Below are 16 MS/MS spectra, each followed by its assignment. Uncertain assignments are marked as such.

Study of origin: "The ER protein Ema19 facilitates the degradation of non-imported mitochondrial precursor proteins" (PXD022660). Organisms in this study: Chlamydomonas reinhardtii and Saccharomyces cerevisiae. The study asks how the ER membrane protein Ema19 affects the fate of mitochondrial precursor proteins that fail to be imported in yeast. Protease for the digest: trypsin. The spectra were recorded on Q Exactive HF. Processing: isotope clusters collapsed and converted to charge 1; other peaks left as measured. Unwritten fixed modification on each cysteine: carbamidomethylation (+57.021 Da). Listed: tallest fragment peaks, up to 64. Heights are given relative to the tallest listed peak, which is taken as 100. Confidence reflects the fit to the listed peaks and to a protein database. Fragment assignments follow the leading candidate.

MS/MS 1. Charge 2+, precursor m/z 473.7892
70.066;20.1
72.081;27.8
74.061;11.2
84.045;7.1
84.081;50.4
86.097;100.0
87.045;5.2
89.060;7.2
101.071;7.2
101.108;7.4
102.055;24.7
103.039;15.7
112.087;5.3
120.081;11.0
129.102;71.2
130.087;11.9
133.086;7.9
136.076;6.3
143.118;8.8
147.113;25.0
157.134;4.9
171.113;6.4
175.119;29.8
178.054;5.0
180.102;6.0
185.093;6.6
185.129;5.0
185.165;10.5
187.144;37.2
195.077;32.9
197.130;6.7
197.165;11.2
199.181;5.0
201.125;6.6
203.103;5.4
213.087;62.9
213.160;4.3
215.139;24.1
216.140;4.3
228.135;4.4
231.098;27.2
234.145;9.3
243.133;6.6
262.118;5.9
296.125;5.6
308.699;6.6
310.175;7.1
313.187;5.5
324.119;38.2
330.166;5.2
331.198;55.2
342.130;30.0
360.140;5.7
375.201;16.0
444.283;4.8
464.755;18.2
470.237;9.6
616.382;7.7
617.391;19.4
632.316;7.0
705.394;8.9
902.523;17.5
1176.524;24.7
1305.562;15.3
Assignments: immonium L/I = 86.097 | y1-H2O = 129.102 | y3 = 331.198 | immonium K-NH3 = 84.081 | y1 = 147.113 | immonium P = 70.066 | INF internal = 375.201 | y1-NH3 = 130.087 | immonium F = 120.081 | y2 = 234.145 | y6 = 705.394 | b5 = 616.382 | a1 = 101.108 | b5(2+) = 308.699 | y3-H2O = 313.187 | y4 = 444.283
Top candidate: KINFIPSK (0.99)
Chemical formula: C45H75N11O11 | Explained intensity: 38% | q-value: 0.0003 | Observed mass: 945.564 Da

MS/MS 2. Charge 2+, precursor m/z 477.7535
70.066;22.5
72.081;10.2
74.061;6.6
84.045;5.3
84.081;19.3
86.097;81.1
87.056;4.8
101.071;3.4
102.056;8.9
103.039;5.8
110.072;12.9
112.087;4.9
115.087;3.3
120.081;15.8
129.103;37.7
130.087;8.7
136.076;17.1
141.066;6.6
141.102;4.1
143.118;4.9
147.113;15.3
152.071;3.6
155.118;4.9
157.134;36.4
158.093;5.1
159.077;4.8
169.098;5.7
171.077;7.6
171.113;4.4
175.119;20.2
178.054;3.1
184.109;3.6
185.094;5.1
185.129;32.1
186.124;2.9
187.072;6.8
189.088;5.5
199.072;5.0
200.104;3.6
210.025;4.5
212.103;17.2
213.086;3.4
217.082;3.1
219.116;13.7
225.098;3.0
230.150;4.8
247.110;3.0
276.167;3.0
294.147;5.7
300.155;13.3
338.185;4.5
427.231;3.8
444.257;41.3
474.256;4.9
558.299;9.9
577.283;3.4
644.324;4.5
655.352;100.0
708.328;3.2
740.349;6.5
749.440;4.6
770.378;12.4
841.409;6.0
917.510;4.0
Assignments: y6 = 655.352 | immonium L/I = 86.097 | y4 = 444.257 | a2 = 157.134 | b2 = 185.129 | immonium P = 70.066 | y1 = 175.119 | PN internal = 212.103 | b3 = 300.155 | y7 = 770.378 | y5 = 558.299 | AD internal = 187.072 | immonium T = 74.061 | y8 = 841.409 | PA internal = 169.098 | DP-CO internal = 185.094 | y1-NH3 = 158.093 | immonium R-NH3 = 112.087 | AD-CO internal = 159.077 | immonium N = 87.056 | PA-CO internal = 141.102 | y4-NH3 = 427.231 | PN-CO internal = 184.109 | DP internal = 213.086 | y2 = 276.167
Top candidate: LADPNPATR (0.99)
Chemical formula: C40H67N13O14 | Explained intensity: 61% | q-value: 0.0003 | Observed mass: 953.492 Da

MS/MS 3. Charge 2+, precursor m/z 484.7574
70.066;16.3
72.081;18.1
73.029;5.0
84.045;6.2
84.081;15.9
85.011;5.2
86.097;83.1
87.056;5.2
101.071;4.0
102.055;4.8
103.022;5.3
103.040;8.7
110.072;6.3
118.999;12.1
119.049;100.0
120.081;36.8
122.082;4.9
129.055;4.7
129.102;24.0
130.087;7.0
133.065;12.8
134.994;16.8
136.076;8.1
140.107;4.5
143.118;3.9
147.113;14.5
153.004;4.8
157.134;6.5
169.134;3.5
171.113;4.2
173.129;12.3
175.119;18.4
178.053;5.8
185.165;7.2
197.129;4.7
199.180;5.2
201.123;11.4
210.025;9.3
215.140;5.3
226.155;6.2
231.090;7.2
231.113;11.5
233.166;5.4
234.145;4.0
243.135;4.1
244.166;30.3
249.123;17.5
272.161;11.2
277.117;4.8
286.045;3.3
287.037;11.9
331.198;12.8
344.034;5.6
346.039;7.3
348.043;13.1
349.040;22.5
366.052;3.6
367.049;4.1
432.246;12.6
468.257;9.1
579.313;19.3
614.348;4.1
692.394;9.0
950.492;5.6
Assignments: immonium L/I = 86.097 | immonium F = 120.081 | y2 = 244.166 | y1-H2O = 129.102 | y5 = 579.313 | a2 = 249.123 | immonium P = 70.066 | immonium K-NH3 = 84.081 | y1 = 147.113 | y3 = 331.198 | y4 = 432.246 | y6 = 692.394 | y1-NH3 = 130.087 | immonium E-H2O = 84.045 | y2-H2O = 226.155 | a1 = 102.055 | b2 = 277.117
Top candidate: EFLFTSPK (0.99)
Chemical formula: C47H69N9O13 | Explained intensity: 41% | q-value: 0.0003 | Observed mass: 967.500 Da

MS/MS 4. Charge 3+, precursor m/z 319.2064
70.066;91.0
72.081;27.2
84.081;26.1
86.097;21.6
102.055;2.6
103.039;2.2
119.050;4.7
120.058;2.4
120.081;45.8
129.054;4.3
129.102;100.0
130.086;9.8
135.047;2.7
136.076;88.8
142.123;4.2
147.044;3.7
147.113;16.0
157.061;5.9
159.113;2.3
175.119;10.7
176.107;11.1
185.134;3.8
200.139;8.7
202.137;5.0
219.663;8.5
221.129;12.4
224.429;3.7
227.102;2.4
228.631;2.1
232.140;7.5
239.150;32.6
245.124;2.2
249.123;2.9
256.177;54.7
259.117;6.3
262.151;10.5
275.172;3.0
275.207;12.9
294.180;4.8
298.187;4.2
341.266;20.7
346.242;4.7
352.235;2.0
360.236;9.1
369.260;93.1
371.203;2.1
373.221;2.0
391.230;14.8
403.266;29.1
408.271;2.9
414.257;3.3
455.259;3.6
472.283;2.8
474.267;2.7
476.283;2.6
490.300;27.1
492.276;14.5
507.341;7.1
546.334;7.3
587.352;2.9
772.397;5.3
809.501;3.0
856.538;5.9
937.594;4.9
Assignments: y1-H2O = 129.102 | b3 = 369.260 | immonium P = 70.066 | b2 = 256.177 | b2-NH3(2+) = 120.081 | b2-NH3 = 239.150 | y4 = 403.266 | immonium V = 72.081 | y5 = 490.300 | immonium K-NH3 = 84.081 | immonium L/I = 86.097 | a3 = 341.266 | y1 = 147.113 | y2 = 275.207 | y1-NH3 = 130.086 | AK internal = 200.139 | y8 = 856.538 | y4(2+) = 202.137 | y6(2+) = 294.180 | y3 = 346.242 | b3(2+) = 185.134 | b8 = 809.501 | y6 = 587.352 | y5-H2O = 472.283 | b3-NH3 = 352.235
Top candidate: VRLPSGAKK (0.99)
Chemical formula: C42H78N14O11 | Explained intensity: 69% | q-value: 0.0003 | Observed mass: 954.597 Da

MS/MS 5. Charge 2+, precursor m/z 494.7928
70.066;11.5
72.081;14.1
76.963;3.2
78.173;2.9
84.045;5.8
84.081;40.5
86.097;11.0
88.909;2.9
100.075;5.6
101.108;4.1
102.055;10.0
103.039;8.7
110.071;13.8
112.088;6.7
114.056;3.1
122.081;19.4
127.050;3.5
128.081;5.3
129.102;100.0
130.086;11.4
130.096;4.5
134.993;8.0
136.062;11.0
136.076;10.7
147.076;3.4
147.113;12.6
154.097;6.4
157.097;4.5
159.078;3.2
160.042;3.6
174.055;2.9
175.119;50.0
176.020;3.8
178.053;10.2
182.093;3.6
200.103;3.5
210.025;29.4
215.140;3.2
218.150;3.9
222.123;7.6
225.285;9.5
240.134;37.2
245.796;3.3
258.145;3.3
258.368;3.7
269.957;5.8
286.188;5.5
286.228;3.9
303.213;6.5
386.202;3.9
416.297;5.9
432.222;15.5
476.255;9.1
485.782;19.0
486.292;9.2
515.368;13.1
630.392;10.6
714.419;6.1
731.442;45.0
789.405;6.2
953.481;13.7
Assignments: y1 = 175.119 | y6 = 731.442 | immonium K-NH3 = 84.081 | b2-H2O = 240.134 | prec-H2O(2+) = 485.782 | immonium V = 72.081 | y4 = 515.368 | immonium L/I = 86.097 | y5 = 630.392 | a1 = 102.055 | immonium R-NH3 = 112.088 | y2 = 303.213 | y6-NH3 = 714.419 | y3 = 416.297 | immonium E-H2O = 84.045 | y2-NH3 = 286.188 | immonium K = 101.108 | b2 = 258.145
Top candidate: EKTDVIKR (0.99)
Chemical formula: C42H77N13O14 | Explained intensity: 42% | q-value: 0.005 | Observed mass: 987.571 Da

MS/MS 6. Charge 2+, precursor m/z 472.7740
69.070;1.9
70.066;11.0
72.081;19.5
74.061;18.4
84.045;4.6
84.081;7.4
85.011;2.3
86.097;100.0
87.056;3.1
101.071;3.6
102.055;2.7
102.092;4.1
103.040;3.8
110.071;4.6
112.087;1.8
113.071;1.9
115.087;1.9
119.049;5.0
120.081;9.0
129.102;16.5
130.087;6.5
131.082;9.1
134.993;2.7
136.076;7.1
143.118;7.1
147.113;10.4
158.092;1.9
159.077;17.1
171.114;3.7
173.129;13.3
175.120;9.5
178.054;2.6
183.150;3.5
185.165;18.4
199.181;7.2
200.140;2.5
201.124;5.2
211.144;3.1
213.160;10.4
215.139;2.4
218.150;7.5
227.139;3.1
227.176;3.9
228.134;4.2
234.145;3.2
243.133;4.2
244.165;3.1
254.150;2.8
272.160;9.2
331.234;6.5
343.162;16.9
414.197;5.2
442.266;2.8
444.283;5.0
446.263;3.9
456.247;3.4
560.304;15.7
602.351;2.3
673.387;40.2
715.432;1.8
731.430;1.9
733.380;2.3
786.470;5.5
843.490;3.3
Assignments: immonium L/I = 86.097 | y6 = 673.387 | a1 = 74.061 | b2 = 159.077 | LND internal = 343.162 | y1-H2O = 129.102 | y5 = 560.304 | y1 = 147.113 | b3 = 272.160 | a2 = 131.082 | y2 = 218.150 | immonium K-NH3 = 84.081 | IL-CO internal = 199.181 | GI-CO internal = 143.118 | y3 = 331.234 | y1-NH3 = 130.087 | y7 = 786.470 | y2-NH3 = 201.124 | NDLA internal = 414.197 | LN internal = 228.134 | IL internal = 227.176 | y4 = 446.263 | GI internal = 171.114 | ILND internal = 456.247 | y8 = 843.490 | immonium N = 87.056 | a3 = 244.165 | b3-H2O = 254.150 | y2-H2O = 200.140
Top candidate: TGILNDLAK (0.99)
Chemical formula: C41H73N11O14 | Explained intensity: 66% | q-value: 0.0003 | Observed mass: 943.533 Da

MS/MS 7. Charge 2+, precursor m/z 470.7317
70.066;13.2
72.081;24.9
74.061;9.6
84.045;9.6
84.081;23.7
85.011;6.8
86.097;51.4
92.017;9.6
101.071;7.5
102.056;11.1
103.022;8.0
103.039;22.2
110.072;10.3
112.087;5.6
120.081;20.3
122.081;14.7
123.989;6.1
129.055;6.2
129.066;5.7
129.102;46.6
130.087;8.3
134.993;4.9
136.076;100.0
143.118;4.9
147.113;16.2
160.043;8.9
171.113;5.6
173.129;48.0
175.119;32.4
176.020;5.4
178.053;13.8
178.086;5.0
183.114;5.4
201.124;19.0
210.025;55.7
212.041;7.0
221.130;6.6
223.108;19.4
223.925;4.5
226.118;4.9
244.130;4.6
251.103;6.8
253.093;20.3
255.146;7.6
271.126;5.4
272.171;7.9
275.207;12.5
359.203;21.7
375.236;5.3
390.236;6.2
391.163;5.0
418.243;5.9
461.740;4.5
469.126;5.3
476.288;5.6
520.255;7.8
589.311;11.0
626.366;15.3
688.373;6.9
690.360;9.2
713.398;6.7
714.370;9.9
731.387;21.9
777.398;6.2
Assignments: immonium Y = 136.076 | immonium L/I = 86.097 | y1 = 175.119 | a2 = 223.108 | y6-CH4SO = 626.366 | immonium P = 70.066 | immonium T = 74.061 | y6 = 690.360 | y2 = 272.171 | y4 = 520.255 | y2-NH3 = 255.146 | b2 = 251.103 | y7-CH4SO = 713.398 | y7 = 777.398 | immonium R-NH3 = 112.087
Top candidate: YSGLM[Oxidation]TPR (0.98)
Chemical formula: C40H65N11O13S | Explained intensity: 33% | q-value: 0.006 | Observed mass: 939.449 Da

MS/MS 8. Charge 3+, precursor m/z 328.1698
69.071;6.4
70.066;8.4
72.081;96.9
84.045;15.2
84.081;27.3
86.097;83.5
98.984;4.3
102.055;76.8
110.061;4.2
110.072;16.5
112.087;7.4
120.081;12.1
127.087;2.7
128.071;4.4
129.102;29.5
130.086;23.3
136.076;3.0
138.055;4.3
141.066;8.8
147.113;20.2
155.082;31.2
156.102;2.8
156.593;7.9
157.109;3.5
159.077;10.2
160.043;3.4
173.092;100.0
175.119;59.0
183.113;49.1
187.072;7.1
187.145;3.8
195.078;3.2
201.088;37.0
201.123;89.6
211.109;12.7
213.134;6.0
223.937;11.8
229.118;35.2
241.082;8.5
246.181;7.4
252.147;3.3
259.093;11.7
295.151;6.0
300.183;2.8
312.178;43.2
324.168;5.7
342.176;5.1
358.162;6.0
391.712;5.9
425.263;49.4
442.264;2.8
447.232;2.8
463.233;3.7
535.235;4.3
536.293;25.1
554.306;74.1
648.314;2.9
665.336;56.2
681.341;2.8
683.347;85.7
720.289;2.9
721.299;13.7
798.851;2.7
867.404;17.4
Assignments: a2 = 173.092 | immonium V = 72.081 | EV-CO internal = 201.123 | y5 = 683.347 | immonium L/I = 86.097 | immonium E = 102.055 | y4 = 554.306 | y1 = 175.119 | y5-H2O = 665.336 | y3 = 425.263 | y2 = 312.178 | b2 = 201.088 | EV internal = 229.118 | y4-H2O = 536.293 | immonium H = 110.072 | immonium E-H2O = 84.045 | EV-H2O internal = 211.109 | EE internal = 259.093 | EE-H2O internal = 241.082 | y2(2+) = 156.593 | immonium R-NH3 = 112.087 | y2-NH3 = 295.151 | y3(2+) = 213.134 | EVE internal = 358.162 | y6(2+) = 391.712 | y5(2+) = 342.176 | y1-H2O = 157.109 | y7-H2O(2+) = 447.232
Top candidate: AEVEELHR (0.99)
Chemical formula: C41H67N13O15 | Explained intensity: 74% | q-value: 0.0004 | Observed mass: 981.488 Da

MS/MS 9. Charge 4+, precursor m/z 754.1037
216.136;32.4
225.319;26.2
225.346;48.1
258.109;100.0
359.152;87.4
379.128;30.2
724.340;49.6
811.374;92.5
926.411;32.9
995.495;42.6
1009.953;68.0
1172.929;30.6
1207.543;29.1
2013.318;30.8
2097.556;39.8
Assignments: b3-H2O = 258.109 | y9 = 811.374 | b4-H2O = 359.152 | y22(2+) = 1009.953 | y8 = 724.340 | b10 = 995.495 | y2-H2O = 216.136 | y13 = 1207.543
Top candidate: SSTTSSTSKKPASASSSSHGTTHSSASSTGSK (0.60); alternatively anything else (0.40)
Observed mass: 3012.386 Da

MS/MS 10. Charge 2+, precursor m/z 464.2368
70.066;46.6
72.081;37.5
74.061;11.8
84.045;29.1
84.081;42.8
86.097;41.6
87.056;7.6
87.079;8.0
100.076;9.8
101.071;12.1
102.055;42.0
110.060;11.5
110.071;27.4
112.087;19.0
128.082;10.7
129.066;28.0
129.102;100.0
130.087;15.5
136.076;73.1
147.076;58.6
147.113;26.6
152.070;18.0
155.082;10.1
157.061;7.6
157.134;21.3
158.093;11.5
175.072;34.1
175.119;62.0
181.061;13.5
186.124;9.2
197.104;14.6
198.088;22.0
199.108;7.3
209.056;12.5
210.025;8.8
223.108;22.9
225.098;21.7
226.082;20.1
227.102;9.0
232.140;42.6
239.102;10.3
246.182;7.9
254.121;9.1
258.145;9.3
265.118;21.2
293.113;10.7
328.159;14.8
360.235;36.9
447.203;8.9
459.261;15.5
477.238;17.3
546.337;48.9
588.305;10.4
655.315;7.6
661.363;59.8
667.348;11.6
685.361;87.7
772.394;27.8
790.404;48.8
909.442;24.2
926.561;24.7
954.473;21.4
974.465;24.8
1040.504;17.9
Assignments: y6 = 685.361 | y1 = 175.119 | immonium P = 70.066 | y2 = 232.140 | immonium E = 102.055 | immonium L/I = 86.097 | immonium E-H2O = 84.045 | b2-H2O = 225.098 | b2-NH3 = 226.082 | immonium R-NH3 = 112.087 | y4 = 459.261 | a1 = 101.071 | y6-H2O = 667.348 | y1-NH3 = 158.093 | y5 = 588.305 | immonium N = 87.056
Top candidate: QNPELNGR (0.99)
Chemical formula: C37H62N14O14 | Explained intensity: 30% | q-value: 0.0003 | Observed mass: 926.459 Da

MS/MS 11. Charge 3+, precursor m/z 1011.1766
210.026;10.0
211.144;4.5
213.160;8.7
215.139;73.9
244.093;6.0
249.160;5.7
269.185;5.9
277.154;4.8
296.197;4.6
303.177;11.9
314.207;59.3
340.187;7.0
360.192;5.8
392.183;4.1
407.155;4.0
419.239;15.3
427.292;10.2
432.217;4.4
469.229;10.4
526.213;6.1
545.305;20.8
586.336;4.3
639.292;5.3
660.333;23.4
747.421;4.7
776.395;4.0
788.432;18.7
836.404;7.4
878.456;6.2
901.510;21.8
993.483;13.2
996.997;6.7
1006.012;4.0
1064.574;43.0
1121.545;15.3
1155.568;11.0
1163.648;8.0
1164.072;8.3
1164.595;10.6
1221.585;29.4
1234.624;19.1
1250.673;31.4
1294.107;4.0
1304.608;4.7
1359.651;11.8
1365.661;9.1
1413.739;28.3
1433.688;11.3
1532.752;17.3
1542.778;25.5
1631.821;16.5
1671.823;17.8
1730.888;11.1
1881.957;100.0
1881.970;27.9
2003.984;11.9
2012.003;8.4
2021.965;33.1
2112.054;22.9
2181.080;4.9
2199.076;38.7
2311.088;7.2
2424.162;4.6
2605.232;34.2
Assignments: y15 = 1881.957 | b2 = 215.139 | b3 = 314.207 | y8 = 1064.574 | y18 = 2199.076 | y21 = 2605.232 | y10 = 1250.673 | y20(2+) = 1221.585 | y11 = 1413.739 | y12 = 1542.778 | y5 = 660.333 | y17 = 2112.054 | y7 = 901.510 | y4 = 545.305 | y6 = 788.432 | y13 = 1671.823 | y2 = 303.177 | y22(2+) = 1359.651 | y19-NH3(2+) = 1155.568 | EPLE internal = 469.229 | b4 = 427.292 | LV internal = 213.160 | y19(2+) = 1164.072 | y9 = 1163.648 | EPL internal = 340.187 | y16-H2O(2+) = 996.997 | DQ internal = 244.093 | LY-CO internal = 249.160 | y18-H2O = 2181.080 | LY internal = 277.154 | y20-H2O = 2424.162 | b3-H2O = 296.197 | PL internal = 211.144 | y3 = 432.217 | LYD internal = 392.183 | YDQ internal = 407.155 | y21-H2O(2+) = 1294.107 | y16(2+) = 1006.012
Top candidate: TLVLYDQSTEPLEEYSVYLKDLEQR (0.99)
Chemical formula: C136H211N31O47 | Explained intensity: 72% | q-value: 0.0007 | Observed mass: 3030.508 Da

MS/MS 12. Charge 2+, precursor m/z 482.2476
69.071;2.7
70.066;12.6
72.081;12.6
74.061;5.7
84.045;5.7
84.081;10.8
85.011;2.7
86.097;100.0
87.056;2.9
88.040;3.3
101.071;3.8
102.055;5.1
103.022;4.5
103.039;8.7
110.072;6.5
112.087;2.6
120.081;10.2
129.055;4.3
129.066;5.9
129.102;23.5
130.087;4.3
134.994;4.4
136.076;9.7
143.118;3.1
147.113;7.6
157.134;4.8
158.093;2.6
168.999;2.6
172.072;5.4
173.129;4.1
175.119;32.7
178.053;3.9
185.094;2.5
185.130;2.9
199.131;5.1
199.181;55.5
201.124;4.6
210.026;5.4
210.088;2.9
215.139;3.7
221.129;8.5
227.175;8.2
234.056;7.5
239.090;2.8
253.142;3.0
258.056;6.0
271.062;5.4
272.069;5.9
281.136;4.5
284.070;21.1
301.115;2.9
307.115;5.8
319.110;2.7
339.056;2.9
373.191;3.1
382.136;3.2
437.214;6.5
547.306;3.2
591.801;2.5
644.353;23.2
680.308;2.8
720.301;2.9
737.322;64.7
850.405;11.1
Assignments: immonium L/I = 86.097 | y6 = 737.322 | a2 = 199.181 | y1 = 175.119 | y7 = 850.405 | immonium F = 120.081 | b2 = 227.175 | y3 = 437.214 | immonium E-H2O = 84.045 | GN internal = 172.072 | immonium E = 102.055 | immonium D = 88.040 | immonium N = 87.056 | y6-NH3 = 720.301 | GNE internal = 301.115 | y1-NH3 = 158.093 | immonium R-NH3 = 112.087
Top candidate: IIGNEFDR (0.98)
Chemical formula: C42H66N12O14 | Explained intensity: 53% | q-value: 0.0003 | Observed mass: 962.481 Da

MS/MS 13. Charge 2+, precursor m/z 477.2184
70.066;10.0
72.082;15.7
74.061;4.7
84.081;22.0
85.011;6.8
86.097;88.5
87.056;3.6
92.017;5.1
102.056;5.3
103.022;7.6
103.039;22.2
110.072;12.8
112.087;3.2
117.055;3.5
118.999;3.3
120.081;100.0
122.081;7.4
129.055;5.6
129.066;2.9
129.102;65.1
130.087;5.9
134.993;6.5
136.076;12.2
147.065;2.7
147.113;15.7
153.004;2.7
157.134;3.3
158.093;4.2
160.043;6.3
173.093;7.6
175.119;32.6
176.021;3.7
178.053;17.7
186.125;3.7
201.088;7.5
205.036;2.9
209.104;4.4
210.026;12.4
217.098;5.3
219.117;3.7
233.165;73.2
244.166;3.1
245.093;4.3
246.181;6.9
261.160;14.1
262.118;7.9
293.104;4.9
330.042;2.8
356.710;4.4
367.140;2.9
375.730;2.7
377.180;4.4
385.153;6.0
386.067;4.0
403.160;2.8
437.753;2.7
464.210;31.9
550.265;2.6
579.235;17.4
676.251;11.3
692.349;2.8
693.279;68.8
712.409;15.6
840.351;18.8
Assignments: immonium F = 120.081 | immonium L/I = 86.097 | a2 = 233.165 | y6 = 693.279 | y1 = 175.119 | y4 = 464.210 | y7 = 840.351 | y5 = 579.235 | b2 = 261.160 | y6-NH3 = 676.251 | FN internal = 262.118 | y3 = 377.180 | y1-NH3 = 158.093 | immonium N = 87.056 | immonium R-NH3 = 112.087
Top candidate: LFNDSSDR (0.99)
Chemical formula: C39H60N12O16 | Explained intensity: 55% | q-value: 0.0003 | Observed mass: 952.422 Da

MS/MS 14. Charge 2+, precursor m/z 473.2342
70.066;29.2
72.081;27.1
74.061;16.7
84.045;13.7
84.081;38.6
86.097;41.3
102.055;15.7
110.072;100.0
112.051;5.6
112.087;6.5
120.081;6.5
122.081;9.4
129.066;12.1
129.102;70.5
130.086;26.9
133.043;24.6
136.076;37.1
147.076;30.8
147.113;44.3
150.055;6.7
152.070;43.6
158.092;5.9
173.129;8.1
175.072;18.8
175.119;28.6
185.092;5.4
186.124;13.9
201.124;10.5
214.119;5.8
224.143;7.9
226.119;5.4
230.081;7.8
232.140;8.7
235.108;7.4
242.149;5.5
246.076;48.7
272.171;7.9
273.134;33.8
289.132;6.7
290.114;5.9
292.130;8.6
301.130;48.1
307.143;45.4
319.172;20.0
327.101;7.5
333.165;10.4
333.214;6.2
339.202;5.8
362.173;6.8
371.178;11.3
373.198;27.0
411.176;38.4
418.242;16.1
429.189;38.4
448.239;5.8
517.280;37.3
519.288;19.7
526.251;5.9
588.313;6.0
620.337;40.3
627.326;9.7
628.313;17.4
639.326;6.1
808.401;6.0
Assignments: immonium H = 110.072 | y1-H2O = 129.102 | b2 = 301.130 | y2 = 307.143 | y1 = 147.113 | immonium L/I = 86.097 | immonium K-NH3 = 84.081 | b3-H2O = 411.176 | b3 = 429.189 | y4 = 517.280 | immonium Y = 136.076 | a2 = 273.134 | immonium P = 70.066 | y1-NH3 = 130.086 | immonium C(cam) = 133.043 | y5-NH3 = 628.313 | immonium Q-NH3 = 84.045 | PLC internal = 371.178 | YQ internal = 292.130 | y2-H2O = 289.132 | b5 = 639.326 | y6 = 808.401 | y2-NH3 = 290.114 | QPL internal = 339.202 | QP internal = 226.119
Top candidate: HYQPLCK (0.99)
Chemical formula: C42H64N12O11S | Explained intensity: 57% | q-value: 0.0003 | Observed mass: 944.454 Da

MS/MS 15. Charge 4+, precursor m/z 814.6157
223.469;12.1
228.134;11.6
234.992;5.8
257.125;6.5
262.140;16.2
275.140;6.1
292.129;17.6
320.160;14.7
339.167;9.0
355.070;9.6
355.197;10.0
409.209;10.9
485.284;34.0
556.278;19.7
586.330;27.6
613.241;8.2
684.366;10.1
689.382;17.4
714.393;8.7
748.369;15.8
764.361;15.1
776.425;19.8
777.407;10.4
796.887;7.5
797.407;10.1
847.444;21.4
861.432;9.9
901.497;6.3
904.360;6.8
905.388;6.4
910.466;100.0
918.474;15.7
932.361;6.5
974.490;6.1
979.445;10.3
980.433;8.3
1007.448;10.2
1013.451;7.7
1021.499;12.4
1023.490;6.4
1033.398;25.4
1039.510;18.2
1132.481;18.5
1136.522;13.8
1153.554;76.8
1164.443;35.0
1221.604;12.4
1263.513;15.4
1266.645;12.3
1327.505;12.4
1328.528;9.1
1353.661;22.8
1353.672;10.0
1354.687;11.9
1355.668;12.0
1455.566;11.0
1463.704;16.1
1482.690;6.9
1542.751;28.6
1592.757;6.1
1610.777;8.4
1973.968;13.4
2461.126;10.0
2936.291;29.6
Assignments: y7 = 910.466 | y9 = 1153.554 | y23 = 2936.291 | y4 = 556.278 | y8 = 1039.510 | y2 = 262.140 | PEKFFD internal = 764.361 | b3 = 320.160 | y9-NH3 = 1136.522 | y8-H2O = 1021.499 | y10 = 1266.645 | y11 M+1 = 1354.687 | y3 = 409.209 | y5 = 684.366 | y11 = 1353.672 | y19 = 2461.126 | PEK internal = 355.197 | y13-NH3(2+) = 796.887 | y13-NH3 = 1592.757
Top candidate: GYVTDMQHYQEMYQQSINEPEKFFDK (0.90)
Chemical formula: C145H207N35O47S2 | Explained intensity: 40% | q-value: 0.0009 | Observed mass: 3254.434 Da

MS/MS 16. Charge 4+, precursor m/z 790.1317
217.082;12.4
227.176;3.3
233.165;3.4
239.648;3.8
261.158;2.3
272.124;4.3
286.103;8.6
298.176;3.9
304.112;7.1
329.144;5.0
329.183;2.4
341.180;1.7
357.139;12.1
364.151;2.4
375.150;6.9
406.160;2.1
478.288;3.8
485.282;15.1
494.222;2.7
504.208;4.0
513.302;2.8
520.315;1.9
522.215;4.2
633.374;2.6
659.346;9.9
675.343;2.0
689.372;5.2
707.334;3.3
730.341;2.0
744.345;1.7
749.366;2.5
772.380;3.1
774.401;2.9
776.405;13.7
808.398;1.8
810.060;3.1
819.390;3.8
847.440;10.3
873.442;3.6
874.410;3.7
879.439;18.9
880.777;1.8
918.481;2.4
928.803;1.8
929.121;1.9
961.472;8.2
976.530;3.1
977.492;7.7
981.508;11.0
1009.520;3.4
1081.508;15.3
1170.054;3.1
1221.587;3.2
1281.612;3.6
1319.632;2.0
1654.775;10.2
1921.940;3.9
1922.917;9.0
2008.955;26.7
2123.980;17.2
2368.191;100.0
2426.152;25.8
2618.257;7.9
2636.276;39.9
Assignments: y24 = 2636.276 | y18 = 2008.955 | y22 = 2426.152 | y24(3+) = 879.439 | y19 = 2123.980 | b2 = 217.082 | b4-H2O = 357.139 | y8 = 981.508 | y14 = 1654.775 | b3-H2O = 286.103 | y17(2+) = 961.472 | y24-H2O = 2618.257 | b3 = 304.112 | b4 = 375.150 | b5 = 522.215 | b5-H2O = 504.208 | y17 = 1921.940 | PLS internal = 298.176 | y3(2+) = 239.648 | y3 = 478.288 | b8 = 819.390 | y21(2+) = 1170.054 | PLSSK internal = 513.302 | a5 = 494.222 | y6-H2O = 749.366
Top candidate: TDSAFPLSSKDSPGINQTTNDITSSDRFR (0.90)
Chemical formula: C132H209N39O51 | Explained intensity: 48% | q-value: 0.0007 | Observed mass: 3156.498 Da